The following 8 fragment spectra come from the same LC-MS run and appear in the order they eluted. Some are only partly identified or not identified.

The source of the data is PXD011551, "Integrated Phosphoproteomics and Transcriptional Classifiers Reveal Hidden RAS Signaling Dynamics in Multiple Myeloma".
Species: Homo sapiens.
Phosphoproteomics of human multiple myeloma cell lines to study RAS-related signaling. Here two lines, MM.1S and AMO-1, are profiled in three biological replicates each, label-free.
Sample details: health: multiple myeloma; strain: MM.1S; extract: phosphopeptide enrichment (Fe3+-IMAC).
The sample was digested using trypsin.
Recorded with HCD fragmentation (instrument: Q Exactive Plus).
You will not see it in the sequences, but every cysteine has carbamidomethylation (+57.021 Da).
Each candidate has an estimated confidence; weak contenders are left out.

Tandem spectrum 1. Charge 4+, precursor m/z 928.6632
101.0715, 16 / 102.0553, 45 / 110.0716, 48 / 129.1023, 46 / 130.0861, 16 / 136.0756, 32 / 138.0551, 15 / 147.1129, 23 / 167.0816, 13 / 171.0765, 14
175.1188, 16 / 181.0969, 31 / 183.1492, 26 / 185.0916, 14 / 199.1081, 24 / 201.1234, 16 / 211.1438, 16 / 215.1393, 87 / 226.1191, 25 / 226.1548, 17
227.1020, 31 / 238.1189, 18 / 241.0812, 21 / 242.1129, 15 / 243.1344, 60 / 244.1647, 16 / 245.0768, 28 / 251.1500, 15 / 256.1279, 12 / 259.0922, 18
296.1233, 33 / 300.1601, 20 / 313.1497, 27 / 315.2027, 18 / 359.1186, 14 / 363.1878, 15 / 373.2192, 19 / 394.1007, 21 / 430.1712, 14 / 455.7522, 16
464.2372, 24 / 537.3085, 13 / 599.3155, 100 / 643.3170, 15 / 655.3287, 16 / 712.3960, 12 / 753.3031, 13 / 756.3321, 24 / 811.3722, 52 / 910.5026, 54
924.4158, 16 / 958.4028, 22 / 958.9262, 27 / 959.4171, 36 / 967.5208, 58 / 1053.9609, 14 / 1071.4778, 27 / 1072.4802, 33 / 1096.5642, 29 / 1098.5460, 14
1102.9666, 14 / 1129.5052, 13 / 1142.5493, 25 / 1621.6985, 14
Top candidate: IEEDN(deam)LTYQHLLPES(ph)PEPSASHALSDYETSEK via the M+1 peak, tentative / IEEDNLTYQ(deam)HLLPES(ph)PEPSASHALSDYETSEK via the M+1 peak, doubtful / IEEDNLTYQHLLPES(ph)PEPSASHALSDYETSEK via the M+2 peak, doubtful
The extra dalton could be deamidation or an isotope peak.
Taxon: Homo sapiens
Annotation under the best match:
| m/z | ion |
|---|---|
| 101.0715 | Imm-Q |
| 102.0553 | Imm-E |
| 110.0716 | Imm-H |
| 129.1023 | y1-H2O |
| 130.0861 | y1-NH3 |
| 136.0756 | Imm-Y |
| 147.1129 | y1 |
| 215.1393 | a2 |
| 238.1189 | int(PSA-H2O) |
| 243.1344 | b2 |
| 256.1279 | int(PSA) |
| 363.1878 | y3 |
| 394.1007 | int(PES(ph)) |
| 464.2372 | y4 |
| 756.3321 | y6 |
| 811.3722 | y15++ |
| 924.4158 | y17++ |
| 958.4028 | y8 |
| 958.9262 | y18-H3PO4++ |
| 1071.4778 | y9 |
| 1072.4802 | y9 13C |

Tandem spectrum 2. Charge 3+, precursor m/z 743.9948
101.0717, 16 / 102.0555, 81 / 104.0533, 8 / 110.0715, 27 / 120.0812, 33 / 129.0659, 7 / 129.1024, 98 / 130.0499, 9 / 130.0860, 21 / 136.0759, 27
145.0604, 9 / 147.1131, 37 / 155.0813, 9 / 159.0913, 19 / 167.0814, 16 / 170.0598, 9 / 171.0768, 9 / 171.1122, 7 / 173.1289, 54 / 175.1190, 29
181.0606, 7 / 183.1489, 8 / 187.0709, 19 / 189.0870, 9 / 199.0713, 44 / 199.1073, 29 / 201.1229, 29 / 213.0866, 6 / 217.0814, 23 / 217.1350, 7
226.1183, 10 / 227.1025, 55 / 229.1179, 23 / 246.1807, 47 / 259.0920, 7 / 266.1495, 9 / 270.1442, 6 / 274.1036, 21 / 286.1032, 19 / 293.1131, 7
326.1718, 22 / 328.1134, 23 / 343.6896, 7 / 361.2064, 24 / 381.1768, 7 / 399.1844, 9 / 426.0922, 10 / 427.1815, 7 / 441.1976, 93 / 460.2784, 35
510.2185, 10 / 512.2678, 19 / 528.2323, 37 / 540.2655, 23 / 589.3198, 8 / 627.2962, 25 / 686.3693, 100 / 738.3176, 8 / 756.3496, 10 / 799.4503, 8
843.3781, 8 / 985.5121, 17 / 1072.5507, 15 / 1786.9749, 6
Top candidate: SLS(ph)EEVESSESGELPEVDVK via the M+1 peak, leaning / SLSEEVESS(ph)ESGELPEVDVK via the M+1 peak, doubtful / S(ph)LSEEVESSESGELPEVDVK via the M+1 peak, doubtful / SLSEEVES(ph)SESGELPEVDVK via the M+1 peak, doubtful
Localization is not certain.
Taxon: Homo sapiens
Annotation under the best match:
| m/z | ion |
|---|---|
| 102.0555 | Imm-E |
| 129.1024 | y1-H2O |
| 130.0860 | y1-NH3 |
| 147.1131 | y1 |
| 173.1289 | a2 |
| 201.1229 | b2 |
| 246.1807 | y2 |
| 270.1442 | b3-H3PO4 |
| 274.1036 | int(ESG) |
| 326.1718 | int(PEV) |
| 343.6896 | y6++ |
| 361.2064 | y3 |
| 399.1844 | b4-H3PO4 |
| 426.0922 | int(S(ph)EE) |
| 441.1976 | int(PEVD) |
| 460.2784 | y4 |
| 528.2323 | b5-H3PO4 |
| 540.2655 | int(PEVDV) |
| 589.3198 | y5 |
| 627.2962 | b6-H3PO4 |
| 686.3693 | y6 |
| 756.3496 | b7-H3PO4 |
| 799.4503 | y7 |
| 843.3781 | b8-H3PO4 |
| 985.5121 | y9 |
| 1072.5507 | y10 |

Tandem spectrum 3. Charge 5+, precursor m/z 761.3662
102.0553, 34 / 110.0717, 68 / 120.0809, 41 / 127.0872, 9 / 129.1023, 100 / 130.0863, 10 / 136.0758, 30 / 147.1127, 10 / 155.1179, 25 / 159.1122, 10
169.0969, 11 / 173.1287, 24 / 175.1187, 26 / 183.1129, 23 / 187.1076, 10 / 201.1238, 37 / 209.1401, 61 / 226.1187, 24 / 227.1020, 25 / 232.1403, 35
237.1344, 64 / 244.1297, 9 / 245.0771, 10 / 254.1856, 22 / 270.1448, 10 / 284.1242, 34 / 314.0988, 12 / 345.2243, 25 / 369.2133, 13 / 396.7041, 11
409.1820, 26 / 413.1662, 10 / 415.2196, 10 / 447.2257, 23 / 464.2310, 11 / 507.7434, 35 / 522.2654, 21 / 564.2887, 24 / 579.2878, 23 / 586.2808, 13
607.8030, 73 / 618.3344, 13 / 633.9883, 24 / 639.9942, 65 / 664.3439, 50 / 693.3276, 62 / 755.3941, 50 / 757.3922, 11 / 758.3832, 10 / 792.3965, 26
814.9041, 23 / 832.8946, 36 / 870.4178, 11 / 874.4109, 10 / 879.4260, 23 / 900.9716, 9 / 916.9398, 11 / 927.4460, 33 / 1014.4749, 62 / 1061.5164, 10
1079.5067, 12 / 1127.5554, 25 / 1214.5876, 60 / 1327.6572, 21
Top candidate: HVGDLGNVTADKDGVADVS(ph)IEDSVISLSGDHCIIGR via the M+2 peak, confident
Molecular formula: C155H255N46O61PS
Taxon: Homo sapiens
Annotation:
| m/z | ion |
|---|---|
| 102.0553 | Imm-E |
| 110.0717 | Imm-H |
| 159.1122 | int(SV-CO) |
| 169.0969 | int(SV-H2O) |
| 173.1287 | int(VT-CO) |
| 175.1187 | y1 |
| 183.1129 | int(VT-H2O) |
| 187.1076 | int(SV) |
| 201.1238 | int(VT) |
| 209.1401 | a2 |
| 232.1403 | y2 |
| 237.1344 | b2 |
| 244.1297 | int(DK) |
| 245.0771 | int(ED) |
| 345.2243 | y3 |
| 396.7041 | b8++ |
| 409.1820 | b4 |
| 415.2196 | int(DSVI) |
| 447.2257 | b9++ |
| 464.2310 | y8++ |
| 507.7434 | y9++ |
| 522.2654 | b5 |
| 564.2887 | y10++ |
| 579.2878 | b6 |
| 607.8030 | y11++ |
| 618.3344 | y5 |
| 664.3439 | y12++ |
| 693.3276 | b7 |
| 755.3941 | y6 |
| 757.3922 | y14++ |
| 792.3965 | b8 |
| 814.9041 | y15++ |
| 832.8946 | b17++ |
| 870.4178 | y7 |
| 879.4260 | y16++ |
| 916.9398 | b19-H3PO4++ |
| 927.4460 | y8 |
| 1014.4749 | y9 |
| 1079.5067 | b11 |
| 1127.5554 | y10 |
| 1214.5876 | y11 |

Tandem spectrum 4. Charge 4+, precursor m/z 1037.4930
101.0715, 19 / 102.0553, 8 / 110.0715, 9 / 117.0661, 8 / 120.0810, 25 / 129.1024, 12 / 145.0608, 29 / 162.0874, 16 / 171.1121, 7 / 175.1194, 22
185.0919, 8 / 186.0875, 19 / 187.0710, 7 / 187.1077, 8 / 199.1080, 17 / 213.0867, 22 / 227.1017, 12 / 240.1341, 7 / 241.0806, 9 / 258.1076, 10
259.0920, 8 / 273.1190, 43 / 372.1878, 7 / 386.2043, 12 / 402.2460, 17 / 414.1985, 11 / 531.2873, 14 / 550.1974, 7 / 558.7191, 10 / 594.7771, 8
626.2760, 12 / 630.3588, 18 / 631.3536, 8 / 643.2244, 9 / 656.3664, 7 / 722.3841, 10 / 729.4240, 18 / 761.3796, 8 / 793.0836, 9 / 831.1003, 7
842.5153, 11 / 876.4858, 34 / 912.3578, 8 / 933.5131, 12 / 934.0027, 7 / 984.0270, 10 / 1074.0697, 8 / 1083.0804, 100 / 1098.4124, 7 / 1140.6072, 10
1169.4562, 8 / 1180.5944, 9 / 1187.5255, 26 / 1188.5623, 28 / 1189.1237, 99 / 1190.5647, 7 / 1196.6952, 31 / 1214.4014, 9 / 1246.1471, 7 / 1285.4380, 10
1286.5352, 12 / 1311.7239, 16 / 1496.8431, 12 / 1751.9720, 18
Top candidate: EEGSLS(ph)DTEADAVSGQLPDPTTNPSAGKDGPSLLVVEQVR via the M+1 peak, tentative / EEGS(ph)LSDTEADAVSGQLPDPTTNPSAGKDGPSLLVVEQVR via the M+1 peak, doubtful / EEGSLSDT(ph)EADAVSGQLPDPTTNPSAGKDGPSLLVVEQVR via the M+1 peak, doubtful
Localization is not certain.
Taxon: Homo sapiens
Annotation under the best match:
| m/z | ion |
|---|---|
| 101.0715 | Imm-Q |
| 102.0553 | a1 |
| 117.0661 | int(GS-CO) |
| 145.0608 | int(GS) |
| 171.1121 | int(AV) |
| 175.1194 | y1 |
| 185.0919 | int(PS) |
| 186.0875 | int(GQ) |
| 187.0710 | int(EG) |
| 187.1077 | int(VS) |
| 199.1080 | int(PT) |
| 213.0867 | int(PD) |
| 241.0806 | b2-H2O |
| 258.1076 | int(EQ) |
| 259.0920 | b2 |
| 273.1190 | int(SGQ) |
| 372.1878 | int(VSGQ) |
| 386.2043 | int(SGQL) |
| 402.2460 | y3 |
| 414.1985 | int(PTTN) |
| 531.2873 | y4 |
| 626.2760 | int(PDPTTN) |
| 630.3588 | y5 |
| 656.3664 | y12++ |
| 722.3841 | y21+++ |
| 729.4240 | y6 |
| 793.0836 | y23+++ |
| 842.5153 | y7 |
| 876.4858 | y17++ |
| 933.5131 | y18++ |
| 984.0270 | y19++ |
| 1074.0697 | y21-H2O++ |
| 1083.0804 | y21++ |
| 1140.6072 | y22++ |
| 1180.5944 | y23-NH3++ |
| 1189.1237 | y23++ |
| 1196.6952 | y11 |
| 1214.4014 | b11 |
| 1285.4380 | b12 |
| 1286.5352 | b13-H3PO4 |
| 1311.7239 | y12 |
| 1496.8431 | y14 |
| 1751.9720 | y17 |

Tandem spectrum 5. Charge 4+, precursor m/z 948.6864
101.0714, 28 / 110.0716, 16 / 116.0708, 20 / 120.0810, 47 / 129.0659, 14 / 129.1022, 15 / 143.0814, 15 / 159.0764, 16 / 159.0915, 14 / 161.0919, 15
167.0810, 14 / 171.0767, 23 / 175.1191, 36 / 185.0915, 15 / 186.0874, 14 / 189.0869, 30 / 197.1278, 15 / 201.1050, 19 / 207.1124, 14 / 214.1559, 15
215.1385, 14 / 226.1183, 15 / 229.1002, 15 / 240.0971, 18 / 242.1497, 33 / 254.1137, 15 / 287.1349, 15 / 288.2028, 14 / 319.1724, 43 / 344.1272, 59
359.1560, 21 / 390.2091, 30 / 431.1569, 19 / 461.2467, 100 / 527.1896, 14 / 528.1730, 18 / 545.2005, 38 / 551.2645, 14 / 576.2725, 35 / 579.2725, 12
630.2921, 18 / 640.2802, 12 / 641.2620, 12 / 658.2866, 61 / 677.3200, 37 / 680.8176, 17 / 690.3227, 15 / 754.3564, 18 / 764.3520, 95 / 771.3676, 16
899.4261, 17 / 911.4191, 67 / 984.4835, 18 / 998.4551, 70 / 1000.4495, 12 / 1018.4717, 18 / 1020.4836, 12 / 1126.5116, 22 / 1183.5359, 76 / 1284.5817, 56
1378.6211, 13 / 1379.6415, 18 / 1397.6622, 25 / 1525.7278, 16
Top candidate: STST(ph)PNVHMVSTTAPMDSNLIQLTGQSFSTDAAGSR via the M+2 peak, tentative / STS(ph)TPNVHMVSTTAPMDSNLIQLTGQSFSTDAAGSR via the M+2 peak, doubtful / STSTPNVHMVS(ph)TTAPMDSNLIQLTGQSFSTDAAGSR via the M+2 peak, doubtful
Localization is not certain.
Annotation under the best match:
| m/z | ion |
|---|---|
| 101.0714 | Imm-Q |
| 110.0716 | Imm-H |
| 120.0810 | Imm-F |
| 129.0659 | int(AG) |
| 143.0814 | int(AA) |
| 159.0764 | int(TG) |
| 161.0919 | a2 |
| 171.0767 | b2-H2O |
| 175.1191 | y1 |
| 186.0874 | int(GQ) |
| 189.0869 | b2 |
| 197.1278 | int(LT-H2O) |
| 201.1050 | int(PM-CO) |
| 214.1559 | int(IQ-CO) |
| 215.1385 | int(LT) |
| 229.1002 | int(PM) |
| 242.1497 | int(IQ) |
| 287.1349 | int(TGQ) |
| 319.1724 | y3 |
| 344.1272 | int(PMD) |
| 359.1560 | b4-H3PO4 |
| 390.2091 | y4 |
| 431.1569 | int(PMDS) |
| 461.2467 | y5 |
| 545.2005 | int(PMDSN) |
| 576.2725 | y6 |
| 579.2725 | int(PNVHM) |
| 658.2866 | int(PMDSNL) |
| 677.3200 | y7 |
| 754.3564 | y15-H2O++ |
| 764.3520 | y8 |
| 911.4191 | y9 |
| 998.4551 | y10 |
| 1126.5116 | y11 |
| 1183.5359 | y12 |
| 1284.5817 | y13 |
| 1397.6622 | y14 |
| 1525.7278 | y15 |

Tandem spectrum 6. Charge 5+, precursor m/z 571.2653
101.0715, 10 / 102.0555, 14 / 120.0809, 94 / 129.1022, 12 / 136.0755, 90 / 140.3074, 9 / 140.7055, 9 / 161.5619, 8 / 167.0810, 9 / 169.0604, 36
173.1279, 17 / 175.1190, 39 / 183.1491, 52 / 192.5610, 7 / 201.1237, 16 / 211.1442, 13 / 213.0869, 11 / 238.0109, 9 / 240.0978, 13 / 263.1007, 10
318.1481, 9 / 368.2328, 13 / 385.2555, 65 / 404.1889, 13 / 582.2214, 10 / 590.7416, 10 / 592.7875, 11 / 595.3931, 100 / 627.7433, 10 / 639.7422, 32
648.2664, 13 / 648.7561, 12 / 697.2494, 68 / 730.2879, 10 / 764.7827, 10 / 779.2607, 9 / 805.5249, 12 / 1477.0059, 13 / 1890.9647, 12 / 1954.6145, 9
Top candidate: TVHRDS(ph)EEEDDYLFDDPLPIPLR via the M+1 peak, fairly confident / T(ph)VHRDSEEEDDYLFDDPLPIPLR via the M+1 peak, doubtful
Localization is not certain.
Molecular formula: C122H184N31O46P
Taxon: Homo sapiens
Annotation under the best match:
| m/z | ion |
|---|---|
| 102.0555 | Imm-E |
| 120.0809 | Imm-F |
| 136.0755 | Imm-Y |
| 173.1279 | a2 |
| 175.1190 | y1 |
| 183.1491 | int(PL-CO) |
| 201.1237 | b2 |
| 211.1442 | int(PL) |
| 213.0869 | int(DP) |
| 263.1007 | int(FD) |
| 368.2328 | y3-NH3 |
| 385.2555 | y3 |
| 404.1889 | b7-H3PO4++ |
| 582.2214 | b9++ |
| 590.7416 | b10-H3PO4++ |
| 595.3931 | y5 |
| 639.7422 | b10++ |
| 648.2664 | b11-H3PO4++ |
| 697.2494 | b11++ |
| 805.5249 | y7 |

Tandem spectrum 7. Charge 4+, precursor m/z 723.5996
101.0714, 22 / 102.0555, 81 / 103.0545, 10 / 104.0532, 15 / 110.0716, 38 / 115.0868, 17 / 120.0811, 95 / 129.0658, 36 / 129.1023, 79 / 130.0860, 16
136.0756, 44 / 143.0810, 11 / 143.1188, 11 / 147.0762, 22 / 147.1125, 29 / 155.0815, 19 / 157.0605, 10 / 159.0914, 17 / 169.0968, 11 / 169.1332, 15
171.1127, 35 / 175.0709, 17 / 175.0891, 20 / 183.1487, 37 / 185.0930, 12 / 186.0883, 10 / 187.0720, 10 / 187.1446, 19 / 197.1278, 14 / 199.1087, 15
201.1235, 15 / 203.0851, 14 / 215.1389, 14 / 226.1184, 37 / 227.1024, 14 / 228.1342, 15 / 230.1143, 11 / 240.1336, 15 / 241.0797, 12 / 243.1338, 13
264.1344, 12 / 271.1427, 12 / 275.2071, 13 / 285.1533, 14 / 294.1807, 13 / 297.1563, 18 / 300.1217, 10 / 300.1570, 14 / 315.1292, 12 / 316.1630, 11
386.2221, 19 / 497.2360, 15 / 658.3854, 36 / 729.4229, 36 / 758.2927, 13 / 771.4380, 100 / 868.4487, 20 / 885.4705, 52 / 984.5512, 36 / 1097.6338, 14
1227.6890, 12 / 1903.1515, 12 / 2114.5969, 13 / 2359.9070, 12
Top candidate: SSGTASS(ph)VAFT(ph)PLQGLEIVNPQAAEKK via the M+1 peak, doubtful / SSGTAS(ph)SVAFT(ph)PLQGLEIVNPQAAEKK via the M+1 peak, doubtful / SSGT(ph)ASSVAFT(ph)PLQGLEIVNPQAAEKK via the M+1 peak, doubtful / SSGTAS(ph)S(ph)VAFTPLQGLEIVNPQAAEKK via the M+1 peak, doubtful
Localization is not certain.
Annotation under the best match:
| m/z | ion |
|---|---|
| 101.0714 | Imm-Q |
| 102.0555 | Imm-E |
| 120.0811 | Imm-F |
| 129.1023 | y1-H2O |
| 130.0860 | y1-NH3 |
| 147.0762 | a2 |
| 147.1125 | y1 |
| 157.0605 | b2-H2O |
| 175.0709 | b2 |
| 230.1143 | int(GTA) |
| 275.2071 | y2 |
| 297.1563 | int(PQA) |
| 300.1570 | int(GLE) |
| 315.1292 | b4-H2O |
| 386.2221 | y7++ |
| 497.2360 | int(PQAAE) |
| 771.4380 | y7 |
| 868.4487 | y8-NH3 |
| 885.4705 | y8 |
| 984.5512 | y9 |
| 1097.6338 | y10 |

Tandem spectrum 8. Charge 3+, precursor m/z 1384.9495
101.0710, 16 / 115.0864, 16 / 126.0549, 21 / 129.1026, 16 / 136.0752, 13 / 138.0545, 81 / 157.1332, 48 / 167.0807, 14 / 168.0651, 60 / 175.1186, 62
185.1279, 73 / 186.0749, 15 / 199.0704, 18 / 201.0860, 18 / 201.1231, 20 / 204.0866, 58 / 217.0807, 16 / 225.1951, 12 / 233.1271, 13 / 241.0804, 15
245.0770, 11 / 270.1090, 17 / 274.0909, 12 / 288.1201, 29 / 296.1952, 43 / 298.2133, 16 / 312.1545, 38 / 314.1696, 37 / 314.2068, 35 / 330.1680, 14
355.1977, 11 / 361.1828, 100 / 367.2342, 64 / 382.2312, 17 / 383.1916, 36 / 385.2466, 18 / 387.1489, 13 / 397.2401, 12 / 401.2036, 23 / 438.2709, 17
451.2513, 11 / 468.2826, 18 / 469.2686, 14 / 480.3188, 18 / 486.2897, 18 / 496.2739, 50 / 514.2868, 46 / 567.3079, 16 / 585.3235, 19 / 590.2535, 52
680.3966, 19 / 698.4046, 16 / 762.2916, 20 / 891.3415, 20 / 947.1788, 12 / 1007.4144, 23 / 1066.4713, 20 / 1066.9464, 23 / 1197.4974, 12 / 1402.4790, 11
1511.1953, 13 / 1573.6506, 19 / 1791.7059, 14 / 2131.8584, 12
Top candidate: LAESLLALSQQEELADLPKDYLLS(ph)ES(ph)EDEGDNDGER via the M+1 peak, tentative / LAESLLALS(ph)QQEELADLPKDYLLS(ph)ESEDEGDNDGER via the M+1 peak, doubtful / LAESLLALS(ph)QQEELADLPKDYLLSES(ph)EDEGDNDGER via the M+1 peak, doubtful / LAESLLALSQQEELADLPKDY(ph)LLS(ph)ESEDEGDNDGER via the M+1 peak, doubtful
Localization is not certain.
Annotation under the best match:
| m/z | ion |
|---|---|
| 101.0710 | Imm-Q |
| 136.0752 | Imm-Y |
| 157.1332 | a2 |
| 175.1186 | y1 |
| 185.1279 | b2 |
| 270.1090 | int(AES-H2O) |
| 288.1201 | int(AES) |
| 296.1952 | int(SLL-H2O) |
| 298.2133 | int(LLA) |
| 312.1545 | int(ESL-H2O) |
| 314.1696 | b3 |
| 314.2068 | int(SLL) |
| 330.1680 | int(ESL) |
| 361.1828 | y3 |
| 383.1916 | b4-H2O |
| 385.2466 | int(SLLA) |
| 387.1489 | int(QEE) |
| 401.2036 | b4 |
| 486.2897 | a5 |
| 496.2739 | b5-H2O |
| 514.2868 | b5 |
| 590.2535 | y5 |
| 680.3966 | b7-H2O |
| 698.4046 | b7 |
| 762.2916 | y7 |
| 891.3415 | y8 |